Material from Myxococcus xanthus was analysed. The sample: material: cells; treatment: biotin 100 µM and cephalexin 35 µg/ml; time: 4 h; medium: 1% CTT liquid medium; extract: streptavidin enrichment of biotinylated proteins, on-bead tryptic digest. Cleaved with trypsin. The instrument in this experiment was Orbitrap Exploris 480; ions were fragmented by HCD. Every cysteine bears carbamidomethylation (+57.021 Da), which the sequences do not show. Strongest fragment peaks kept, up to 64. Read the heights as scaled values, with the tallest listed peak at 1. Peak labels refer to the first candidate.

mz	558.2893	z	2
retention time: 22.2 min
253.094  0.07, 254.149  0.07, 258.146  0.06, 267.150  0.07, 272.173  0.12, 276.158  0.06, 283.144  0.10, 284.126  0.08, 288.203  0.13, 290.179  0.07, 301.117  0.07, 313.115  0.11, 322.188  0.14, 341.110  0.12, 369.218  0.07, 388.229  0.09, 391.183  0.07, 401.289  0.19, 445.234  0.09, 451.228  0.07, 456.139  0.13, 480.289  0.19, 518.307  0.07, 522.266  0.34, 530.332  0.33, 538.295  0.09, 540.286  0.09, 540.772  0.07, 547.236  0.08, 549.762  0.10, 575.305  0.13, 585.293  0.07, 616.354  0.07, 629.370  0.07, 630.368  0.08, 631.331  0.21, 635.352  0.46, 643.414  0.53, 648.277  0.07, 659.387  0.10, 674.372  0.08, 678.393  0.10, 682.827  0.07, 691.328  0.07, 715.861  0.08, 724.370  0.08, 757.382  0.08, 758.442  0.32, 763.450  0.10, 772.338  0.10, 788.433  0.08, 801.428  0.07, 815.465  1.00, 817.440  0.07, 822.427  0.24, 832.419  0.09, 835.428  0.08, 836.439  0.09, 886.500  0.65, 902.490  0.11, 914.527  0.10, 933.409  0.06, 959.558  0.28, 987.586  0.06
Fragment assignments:
y7 815.465
y8 886.500
y5 643.414
y4 530.332
y6 758.442
y3 401.289
b5-NH3 456.139
y2 288.203
b4-NH3 341.110
b3 301.117
Sequence: DNAGDLELLR 0.99
Modified residues: none
Chemical formula: C46H78N14O18
Calculated monoisotopic mass: 1114.5619 Da
Precursor mass error: +2.0 ppm
Matched intensity: 38%
Backbone bonds with an ion: 7 of 9
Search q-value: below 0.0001
Precursor neutral mass: 1114.564 Da
Residues whose order the peaks leave open: D1-N2, L9-R10